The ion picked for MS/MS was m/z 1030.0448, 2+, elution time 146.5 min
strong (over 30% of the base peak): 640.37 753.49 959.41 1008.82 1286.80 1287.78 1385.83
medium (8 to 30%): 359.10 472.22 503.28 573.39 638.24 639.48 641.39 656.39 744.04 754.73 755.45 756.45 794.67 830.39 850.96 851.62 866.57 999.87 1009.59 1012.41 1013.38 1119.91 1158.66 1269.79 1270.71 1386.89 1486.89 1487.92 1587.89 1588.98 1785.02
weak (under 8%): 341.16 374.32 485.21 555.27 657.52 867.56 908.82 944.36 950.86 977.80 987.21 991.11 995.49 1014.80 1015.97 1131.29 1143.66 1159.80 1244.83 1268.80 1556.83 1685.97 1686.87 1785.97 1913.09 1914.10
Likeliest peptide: (+43.01)-VTDLTTVQEYLLHEVQK (fairly high)
PTMs: carbamylation on the N-terminus | Chemical formula: C91H147N23O31 | Calculated monoisotopic mass: 2058.0633 Da | Precursor mass error: +5.7 ppm | Bond coverage: 15 of 16 | Protein's organism: Bacillus subtilis | Measured neutral mass: 2058.075 Da | Residues the ladder does not order: E9-Y10
What each peak is: 1286.80 = y10 | 959.41 = y16(2+) | 640.37 = y5 | 1287.78 = y10 isotope | 1385.83 = y11 | 753.49 = y6 | 755.45 = b7-H2O | 1269.79 = y10-NH3 | 1486.89 = y12 | 1158.66 = y9 | 866.57 = y7 | 1587.89 = y13 | 1487.92 = y12 isotope | 472.22 = b4 | 1588.98 = y13 isotope | 850.96 = y14(2+) | 794.67 = y13(2+) | 1270.71 = y10-NH3 isotope | 1785.02 = b15 | 1386.89 = y11 isotope | 756.45 = b7-H2O isotope | 359.10 = b3 | 656.39 = b6-H2O | 503.28 = y4 | 744.04 = y12(2+) | 573.39 = b5 | 641.39 = y5 isotope | 1268.80 = y10-H2O | 1913.09 = b16 | 1159.80 = y9 isotope | 1685.97 = b14 | 1686.87 = b14 isotope | 555.27 = b5-H2O | 908.82 = y15(2+) | 1556.83 = b13 | 1785.97 = b15 isotope | 374.32 = y3 | 657.52 = b6-H2O isotope | 1914.10 = b16 isotope | 341.16 = b3-H2O | 867.56 = y7 isotope | 485.21 = y4-H2O

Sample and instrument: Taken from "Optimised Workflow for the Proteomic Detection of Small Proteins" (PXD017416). Sample: Bacillus subtilis subsp. subtilis str. 168. Sample conditions: strain: 168 trp+; material: cells; extract: Lys-C digest; method: LTQ Orbitrap Elite, CID. The peptide ions were fragmented by CID. Fragments were measured at unit resolution, so match them within 0.5 m/z.